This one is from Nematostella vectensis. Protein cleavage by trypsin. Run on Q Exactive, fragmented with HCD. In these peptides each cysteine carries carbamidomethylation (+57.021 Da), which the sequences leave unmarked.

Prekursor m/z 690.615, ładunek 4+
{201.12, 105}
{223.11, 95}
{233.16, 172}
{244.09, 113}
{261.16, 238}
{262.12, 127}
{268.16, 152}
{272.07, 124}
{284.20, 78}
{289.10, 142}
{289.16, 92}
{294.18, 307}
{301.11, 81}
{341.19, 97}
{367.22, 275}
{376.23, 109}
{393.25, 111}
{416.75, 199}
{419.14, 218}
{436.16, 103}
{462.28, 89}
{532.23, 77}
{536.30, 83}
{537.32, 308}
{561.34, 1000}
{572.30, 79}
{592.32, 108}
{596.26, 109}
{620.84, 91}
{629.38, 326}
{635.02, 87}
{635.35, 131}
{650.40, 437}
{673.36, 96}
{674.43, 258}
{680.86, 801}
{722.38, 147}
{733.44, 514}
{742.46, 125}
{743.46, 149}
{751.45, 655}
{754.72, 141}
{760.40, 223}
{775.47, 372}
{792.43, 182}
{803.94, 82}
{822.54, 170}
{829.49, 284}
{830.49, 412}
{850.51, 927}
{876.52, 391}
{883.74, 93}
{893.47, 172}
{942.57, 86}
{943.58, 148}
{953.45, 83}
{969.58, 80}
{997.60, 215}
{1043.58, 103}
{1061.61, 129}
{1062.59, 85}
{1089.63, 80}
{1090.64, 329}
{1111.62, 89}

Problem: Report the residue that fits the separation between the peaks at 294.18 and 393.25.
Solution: A difference of 99.07 is observed; it matches valine (V), residue mass 99.07.

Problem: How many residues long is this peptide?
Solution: The peptide is 26 residues long.

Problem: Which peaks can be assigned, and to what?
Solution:
* 201.12 = internal-TV
* 244.09 = internal-NE
* 262.12 = internal-FN
* 268.16 = internal-PAV
* 294.18 = y2
* 301.11 = internal-ENG
* 341.19 = b3
* 367.22 = b7-H2O^2
* 376.23 = b7^2
* 393.25 = y3
* 416.75 = b8-H2O^2
* 537.32 = b5
* 561.34 = y5
* 620.84 = b11^2
* 650.40 = b6
* 674.43 = y6
* 733.44 = b7-H2O
* 751.45 = b7
* 760.40 = y15^2
* 775.47 = y7
* 850.51 = b8
* 876.52 = y8
* 997.60 = b9
* 1043.58 = y10-H2O
* 1061.61 = y10
* 1111.62 = b10

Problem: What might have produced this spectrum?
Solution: [Acetyl]-AARPVITVFNENGESAGQTTLPAVFK - 99%

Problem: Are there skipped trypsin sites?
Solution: Count: 0.

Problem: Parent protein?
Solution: Large ribosomal subunit protein uL4 C-terminal domain-containing protein (NEMVEDRAFT_v1g237610, A7SZ61), residues 2 to 27.

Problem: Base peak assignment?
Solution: Identity of m/z 561.34: y5 - the last 5 residues (PAVFK), charge 1+.